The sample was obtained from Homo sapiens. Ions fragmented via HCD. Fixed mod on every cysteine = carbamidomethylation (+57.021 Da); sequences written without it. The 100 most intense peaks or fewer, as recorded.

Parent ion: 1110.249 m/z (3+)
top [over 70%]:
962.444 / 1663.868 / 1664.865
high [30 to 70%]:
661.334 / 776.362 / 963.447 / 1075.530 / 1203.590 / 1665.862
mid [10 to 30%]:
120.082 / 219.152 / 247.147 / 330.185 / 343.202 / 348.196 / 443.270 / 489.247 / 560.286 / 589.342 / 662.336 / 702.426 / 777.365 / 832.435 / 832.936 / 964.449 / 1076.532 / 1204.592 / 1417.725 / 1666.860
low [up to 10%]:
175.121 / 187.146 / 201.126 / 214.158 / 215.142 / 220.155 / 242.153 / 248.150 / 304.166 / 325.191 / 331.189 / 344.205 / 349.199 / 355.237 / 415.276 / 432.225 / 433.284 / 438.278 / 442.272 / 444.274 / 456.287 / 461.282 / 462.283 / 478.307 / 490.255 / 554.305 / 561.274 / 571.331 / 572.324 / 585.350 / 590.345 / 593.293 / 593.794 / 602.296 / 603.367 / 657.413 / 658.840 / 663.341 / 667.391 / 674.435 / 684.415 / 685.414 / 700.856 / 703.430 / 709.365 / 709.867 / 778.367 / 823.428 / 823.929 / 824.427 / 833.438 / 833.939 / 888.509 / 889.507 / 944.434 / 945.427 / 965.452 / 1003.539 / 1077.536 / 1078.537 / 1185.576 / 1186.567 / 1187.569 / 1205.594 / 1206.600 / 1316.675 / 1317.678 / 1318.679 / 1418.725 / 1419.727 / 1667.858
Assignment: [+42.0106]-GVDFRERAVEIDGERIKIQLWDTAGQER
Confidence: 90%
Alternative assignments: none in contention
Modified residues: acetylation on the N-terminus; Formula: C144H230N44O47; Explained intensity: 54%; Bonds covered: 11 of 27; Protein match: Ras-related protein Rab-33B (RAB33B, Q9H082); Position in protein: 67-94; Taxon: Homo sapiens; Order taken from the database: G1-K17
Peak identities:
1664.865: precursor²⁺
962.444: y(8)
1075.530: y(9)
963.447: y(8) 13C
661.334: y(6)
776.362: y(7)
1203.590: y(10)
1076.532: y(9) 13C
1204.592: y(10) 13C
489.247: y(4)
777.365: y(7) 13C
964.449: y(8) 13C2
560.286: y(5)
120.082: Imm-F
662.336: y(6) 13C
1186.567: y(10)-NH3
1077.536: y(9) 13C2
1316.675: y(11)
304.166: y(2)
1205.594: y(10) 13C2
242.153: int IQ
1317.678: y(11) 13C
175.121: y(1)
1187.569: y(10)-NH3 13C
490.255: y(4) 13C
432.225: y(3)
593.794: y(10)-H2O²⁺ 13C
593.293: y(10)-H2O²⁺
944.434: y(8)-H2O
1185.576: y(10)-H2O
778.367: y(7) 13C2
602.296: y(10)²⁺
965.452: y(8) 13C3
658.840: y(11)²⁺
1318.679: y(11) 13C2
663.341: y(6) 13C2
1078.537: y(9) 13C3
355.237: int IQL
214.158: int IQ-CO
1206.600: y(10) 13C3